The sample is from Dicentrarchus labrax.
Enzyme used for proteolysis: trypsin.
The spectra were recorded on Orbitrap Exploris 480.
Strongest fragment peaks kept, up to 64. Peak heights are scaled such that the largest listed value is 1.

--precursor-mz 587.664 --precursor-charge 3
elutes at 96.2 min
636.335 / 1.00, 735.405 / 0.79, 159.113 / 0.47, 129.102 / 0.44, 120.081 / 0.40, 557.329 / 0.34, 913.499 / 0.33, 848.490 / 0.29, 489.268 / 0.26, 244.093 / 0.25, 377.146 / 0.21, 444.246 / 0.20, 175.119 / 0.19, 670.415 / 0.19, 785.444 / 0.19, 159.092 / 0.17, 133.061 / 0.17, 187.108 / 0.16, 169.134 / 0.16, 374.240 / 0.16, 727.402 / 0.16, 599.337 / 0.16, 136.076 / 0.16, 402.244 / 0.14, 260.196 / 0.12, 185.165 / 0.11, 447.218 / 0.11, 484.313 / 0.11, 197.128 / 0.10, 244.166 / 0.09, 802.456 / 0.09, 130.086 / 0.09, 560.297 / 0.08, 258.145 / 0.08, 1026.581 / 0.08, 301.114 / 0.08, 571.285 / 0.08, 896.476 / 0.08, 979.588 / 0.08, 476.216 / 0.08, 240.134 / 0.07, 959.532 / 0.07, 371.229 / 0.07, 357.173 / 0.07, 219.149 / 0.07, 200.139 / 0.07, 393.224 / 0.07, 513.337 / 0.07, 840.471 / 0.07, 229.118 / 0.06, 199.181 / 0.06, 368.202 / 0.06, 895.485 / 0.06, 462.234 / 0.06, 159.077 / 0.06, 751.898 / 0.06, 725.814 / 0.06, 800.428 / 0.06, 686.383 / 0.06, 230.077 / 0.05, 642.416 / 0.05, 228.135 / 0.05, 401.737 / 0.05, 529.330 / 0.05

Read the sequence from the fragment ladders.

The neutral mass calculated from the precursor m/z 587.664 and charge 3+ is 1759.970 Da.

The y series is read from the C-terminus and starts from water plus a proton (19.018):
y2 260.196: +241.178 = a gap consistent with K + L/I
y3 374.240: +114.044 = N
y4 489.268: +115.028 = D
y5 636.335: +147.067 = F
y6 735.405: +99.070 = V
y7 848.490: +113.085 = L/I
Subtracting the last y ion from MH+: 912.49 = an unread stretch

b ladder as read from the N-terminus, with a proton (1.007) as the base:
b2 187.108: +186.101 = a gap consistent with S + V
b4 444.246: +257.138 = a gap consistent with E + K, or R + T
b5 557.329: +113.083 = L/I
b6 670.415: +113.086 = L/I
b7 785.444: +115.029 = D
b8 913.499: +128.055 = Q
b9 1026.581: +113.082 = L/I

Reading, N- to C-terminus: {186.101}{257.138}LLDQLVFDN{241.178} (unresolved stretches are given as masses). L stands for leucine or isoleucine, which have the same mass.

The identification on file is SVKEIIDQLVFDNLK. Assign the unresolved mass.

186.101: SV, 186.100 by calculation
257.138: KE, 257.138 by calculation
241.178: LK, 241.179 by calculation
Whole peptide: calculated 1759.972 Da, measured 1759.970.

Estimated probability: 99%
Annotation: 120.081 -> F immonium, 129.102 -> y1-H2O, 130.086 -> y1-NH3, 159.113 -> a2, 187.108 -> b2, 200.139 -> internal NL-CO, 228.135 -> internal NL, 229.118 -> internal ID, 230.077 -> internal DN, 240.134 -> internal KE-H2O, 244.093 -> internal DQ, 258.145 -> internal KE, 260.196 -> y2, 368.202 -> y6++, 371.229 -> internal KEI, 374.240 -> y3, 377.146 -> internal FDN, 393.224 -> b7++, 444.246 -> b4, 476.216 -> internal VFDN, 484.313 -> internal KEII, 489.268 -> y4, 557.329 -> b5, 636.335 -> y5, 642.416 -> a6, 670.415 -> b6, 735.405 -> y6, 785.444 -> b7, 848.490 -> y7, 895.485 -> b8-H2O, 896.476 -> b8-NH3, 913.499 -> b8, 1026.581 -> b9